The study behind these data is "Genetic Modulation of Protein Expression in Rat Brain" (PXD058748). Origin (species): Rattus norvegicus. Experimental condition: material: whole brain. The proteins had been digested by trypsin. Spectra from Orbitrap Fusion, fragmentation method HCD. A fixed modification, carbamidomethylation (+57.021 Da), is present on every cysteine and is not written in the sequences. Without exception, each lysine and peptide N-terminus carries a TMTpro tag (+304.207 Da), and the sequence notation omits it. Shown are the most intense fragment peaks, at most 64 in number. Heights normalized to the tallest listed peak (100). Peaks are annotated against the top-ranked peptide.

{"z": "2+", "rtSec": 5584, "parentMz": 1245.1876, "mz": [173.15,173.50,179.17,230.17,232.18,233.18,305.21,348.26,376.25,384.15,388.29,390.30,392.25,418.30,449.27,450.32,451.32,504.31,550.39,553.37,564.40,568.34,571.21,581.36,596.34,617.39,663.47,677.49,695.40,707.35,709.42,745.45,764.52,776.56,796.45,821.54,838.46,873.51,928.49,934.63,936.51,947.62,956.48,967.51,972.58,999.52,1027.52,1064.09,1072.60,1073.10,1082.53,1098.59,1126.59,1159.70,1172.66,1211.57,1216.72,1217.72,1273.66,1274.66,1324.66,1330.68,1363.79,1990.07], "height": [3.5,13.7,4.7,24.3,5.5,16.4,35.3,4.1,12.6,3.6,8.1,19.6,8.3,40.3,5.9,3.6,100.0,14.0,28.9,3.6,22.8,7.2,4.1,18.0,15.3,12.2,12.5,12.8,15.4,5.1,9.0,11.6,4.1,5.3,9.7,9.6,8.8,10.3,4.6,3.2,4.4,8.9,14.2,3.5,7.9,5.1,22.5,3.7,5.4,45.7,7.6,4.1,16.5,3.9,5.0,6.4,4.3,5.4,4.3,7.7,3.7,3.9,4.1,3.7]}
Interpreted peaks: {"451.32": "y1", "550.39": "y2", "663.47": "y3", "776.56": "y4", "947.62": "y6", "1159.70": "y8", "1216.72": "y9", "1363.79": "y10", "418.30": "b1", "581.36": "b2", "695.40": "b3", "796.45": "b4", "956.48": "b5", "1027.52": "b6", "1126.59": "b7", "1273.66": "b8", "1330.68": "b9", "838.46": "y13-H2O++", "390.30": "a1", "553.37": "a2", "928.49": "a5", "999.52": "a6", "1098.59": "a7", "384.15": "internal-PDGN", "305.21": "intact tag", "1217.72": "y9 13C"}
Peptide matches:
- LYNTCAVFGPDGNLLVK 0.99
Molecular formula: C101[13C]14H183N23[15N]4O31S; Theoretical neutral mass: 2488.3645 Da; Precursor error: -1.6 ppm; Cleavages seen: 14 of 16; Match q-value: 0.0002; Protein match: Omega-amidase NIT2 (Nit2, Q497B0); Position in protein: 93-109; Residues the ladder does not order: P10-D11, G12-N13